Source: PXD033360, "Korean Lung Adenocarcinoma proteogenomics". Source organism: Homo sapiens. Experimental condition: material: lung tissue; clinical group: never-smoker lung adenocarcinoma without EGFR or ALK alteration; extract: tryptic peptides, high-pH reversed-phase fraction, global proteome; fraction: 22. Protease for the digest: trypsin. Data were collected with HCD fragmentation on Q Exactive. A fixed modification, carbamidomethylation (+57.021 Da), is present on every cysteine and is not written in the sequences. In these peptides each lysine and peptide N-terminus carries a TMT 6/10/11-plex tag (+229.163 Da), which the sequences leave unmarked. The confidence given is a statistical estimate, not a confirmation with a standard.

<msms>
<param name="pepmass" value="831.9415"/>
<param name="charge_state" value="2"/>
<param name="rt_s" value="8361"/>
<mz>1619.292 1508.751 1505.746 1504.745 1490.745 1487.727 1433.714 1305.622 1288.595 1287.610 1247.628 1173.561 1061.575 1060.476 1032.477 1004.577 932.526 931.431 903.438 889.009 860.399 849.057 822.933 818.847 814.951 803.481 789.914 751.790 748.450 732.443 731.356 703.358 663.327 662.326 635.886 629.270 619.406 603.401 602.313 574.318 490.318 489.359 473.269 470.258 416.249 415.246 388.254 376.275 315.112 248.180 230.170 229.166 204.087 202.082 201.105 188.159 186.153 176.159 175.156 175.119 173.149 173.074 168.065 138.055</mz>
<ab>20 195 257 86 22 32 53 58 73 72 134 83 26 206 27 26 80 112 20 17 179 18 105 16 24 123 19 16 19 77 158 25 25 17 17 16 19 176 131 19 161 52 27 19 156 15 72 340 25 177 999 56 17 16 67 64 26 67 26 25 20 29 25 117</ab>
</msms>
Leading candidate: WGEEEAELNK [very strong]
Modified residues: only the fixed ones
Molecular formula: C68[13C]8H117N15[15N]2O24
Theoretical neutral mass: 1661.8666 Da
Matched intensity: 65%
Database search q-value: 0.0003
Protein's organism: Homo sapiens
Observed mass: 1661.868 Da
Stretches of unproven order: none
Identified fragments: 230.17: cleaved tag, 376.28: y1, 388.25: a1, 416.25: b1, 473.27: b2, 490.32: y2, 574.32: a3, 602.31: b3, 603.40: y3, 703.36: a4, 731.36: b4, 732.44: y4, 803.48: y5, 822.93: prec-H2O(2+), 860.40: b5, 903.44: a6, 931.43: b6, 932.53: y6, 1032.48: a7, 1060.48: b7, 1061.58: y7, 1173.56: b8, 1247.63: y9, 1287.61: b9